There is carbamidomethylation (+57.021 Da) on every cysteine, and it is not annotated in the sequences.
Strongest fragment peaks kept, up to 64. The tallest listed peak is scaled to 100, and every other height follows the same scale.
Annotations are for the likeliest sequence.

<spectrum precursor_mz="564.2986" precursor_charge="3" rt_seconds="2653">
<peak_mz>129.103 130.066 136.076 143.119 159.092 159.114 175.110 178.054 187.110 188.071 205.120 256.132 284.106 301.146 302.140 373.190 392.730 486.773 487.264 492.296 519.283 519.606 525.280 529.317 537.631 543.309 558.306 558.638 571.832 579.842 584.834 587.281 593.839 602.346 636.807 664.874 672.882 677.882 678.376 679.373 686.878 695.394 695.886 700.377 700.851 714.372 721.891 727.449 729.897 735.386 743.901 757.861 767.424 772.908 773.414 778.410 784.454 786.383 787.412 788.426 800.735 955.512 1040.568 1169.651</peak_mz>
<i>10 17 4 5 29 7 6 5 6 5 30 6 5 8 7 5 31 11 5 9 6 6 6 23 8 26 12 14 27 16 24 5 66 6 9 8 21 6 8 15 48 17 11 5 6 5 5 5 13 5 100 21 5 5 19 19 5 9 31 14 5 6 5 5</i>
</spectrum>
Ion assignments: 205.12 = y2, 784.45 = b7, 392.73 = b7++, 486.77 = b9++, 543.31 = b10++, 593.84 = b11++, 686.88 = b12++, 743.90 = b13++, 787.41 = b14++, 187.11 = y2-H2O, 302.14 = y3-NH3, 767.42 = b7-NH3, 955.51 = b9-NH3, 1169.65 = b11-NH3, 584.83 = b11-H2O++, 677.88 = b12-H2O++, 735.39 = b13-NH3++, 778.41 = b14-H2O++, 143.12 = a2, 558.31 = prec-H2O+++, 558.64 = prec-NH3+++, 159.09 = Imm-W
Proposed sequence: AVVRRSDTSLTWNSV (confidence 0.99)
Modifications: none
Formula: C72H119N23O24
Monoisotopic mass: 1689.8798 Da
Mass error: -3.5 ppm
Explained intensity: 55%
Protein: Lactotransferrin (LTF, P02788)
Protein's organism: Homo sapiens
Observed mass: 1689.874 Da
Stretches of unproven order: A1-D7, T8-S9

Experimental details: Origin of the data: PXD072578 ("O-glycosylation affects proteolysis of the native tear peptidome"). The material is from Homo sapiens. Recorded for this sample: material: tear fluid; extract: endogenous peptides (10 kDa filtrate). Enzyme field: none; sample not digested. Precursors were fragmented using HCD; instrument: Orbitrap Eclipse.